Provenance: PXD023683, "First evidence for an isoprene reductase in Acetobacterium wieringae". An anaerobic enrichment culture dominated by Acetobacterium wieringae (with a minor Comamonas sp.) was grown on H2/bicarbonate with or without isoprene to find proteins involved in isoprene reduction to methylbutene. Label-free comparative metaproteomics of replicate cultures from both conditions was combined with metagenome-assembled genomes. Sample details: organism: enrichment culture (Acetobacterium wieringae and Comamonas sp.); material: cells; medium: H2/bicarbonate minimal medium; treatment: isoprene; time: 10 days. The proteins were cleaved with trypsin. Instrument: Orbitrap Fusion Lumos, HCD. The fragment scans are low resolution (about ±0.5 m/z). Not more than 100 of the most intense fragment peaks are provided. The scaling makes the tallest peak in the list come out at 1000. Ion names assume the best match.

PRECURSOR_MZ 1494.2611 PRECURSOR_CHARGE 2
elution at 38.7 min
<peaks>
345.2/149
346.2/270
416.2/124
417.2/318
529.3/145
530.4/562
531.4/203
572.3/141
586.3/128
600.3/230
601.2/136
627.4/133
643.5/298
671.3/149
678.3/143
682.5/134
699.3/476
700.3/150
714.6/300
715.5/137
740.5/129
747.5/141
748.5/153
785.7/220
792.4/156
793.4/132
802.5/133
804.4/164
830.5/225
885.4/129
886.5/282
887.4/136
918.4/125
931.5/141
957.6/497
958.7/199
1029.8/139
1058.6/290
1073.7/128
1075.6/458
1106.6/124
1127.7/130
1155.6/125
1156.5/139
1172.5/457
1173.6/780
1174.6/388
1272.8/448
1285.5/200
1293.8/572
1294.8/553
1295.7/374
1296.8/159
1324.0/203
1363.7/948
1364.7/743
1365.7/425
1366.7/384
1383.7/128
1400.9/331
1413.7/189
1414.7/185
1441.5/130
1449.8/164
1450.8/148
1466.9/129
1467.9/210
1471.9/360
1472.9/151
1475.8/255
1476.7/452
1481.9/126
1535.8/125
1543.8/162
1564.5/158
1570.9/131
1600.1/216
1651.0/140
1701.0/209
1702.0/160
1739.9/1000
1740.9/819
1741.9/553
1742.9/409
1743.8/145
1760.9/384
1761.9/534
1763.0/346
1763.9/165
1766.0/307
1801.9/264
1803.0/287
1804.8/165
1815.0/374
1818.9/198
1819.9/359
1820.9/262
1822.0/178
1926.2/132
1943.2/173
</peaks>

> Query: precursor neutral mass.
2986.508 Da [(m/z − 1.00728) × 2].

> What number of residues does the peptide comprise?
Its length is 29 residues.

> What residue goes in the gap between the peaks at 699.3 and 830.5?
The gap is 131.2, which matches methionine (M), residue mass 131.0.

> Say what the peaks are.
346.2 → y3 +AQK
417.2 → y4 +A
530.4 → y5 +L
643.5 → y6 +I
714.6 → y7 +A
785.7 → y8 +A
886.5 → y9 +T
957.6 → y10 +A
1058.6 → y11 +T
1272.8 → y13 +VD
1400.9 → y14 +Q
1471.9 → y15 +A
1600.1 → y16 +Q
1701.0 → y17 +T
1815.0 → y18 +N
1943.2 → y19 +Q
600.3 → b6
699.3 → b7 +V
830.5 → b8 +M
931.5 → b9 +T
682.5 → b7-NH3
1155.6 → b11-H2O
1156.5 → b11-NH3
572.3 → a6
671.3 → a7
802.5 → a8
1173.6 → b11 or y12
531.4 → y5 M+1
700.3 → b7 M+1
715.5 → y7 M+1
887.4 → y9 M+1
958.7 → y10 M+1
1472.9 → y15 M+1
1702.0 → y17 M+1

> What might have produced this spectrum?
1) AVLDSNVMTNQNTQAQVDTATAAILAAQK (99%)

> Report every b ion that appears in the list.
b6, b7, b8 and b9.

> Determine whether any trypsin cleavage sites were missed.
The peptide contains none.

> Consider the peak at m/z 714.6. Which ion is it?
The ion y7 gives the peak at m/z 714.6; it corresponds to the last 7 residues (AILAAQK), charge 1+.

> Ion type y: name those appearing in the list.
y3, y4, y5, y6, y7, y8, y9, y10, y11, y13, y14, y15, y16, y17, y18 and y19.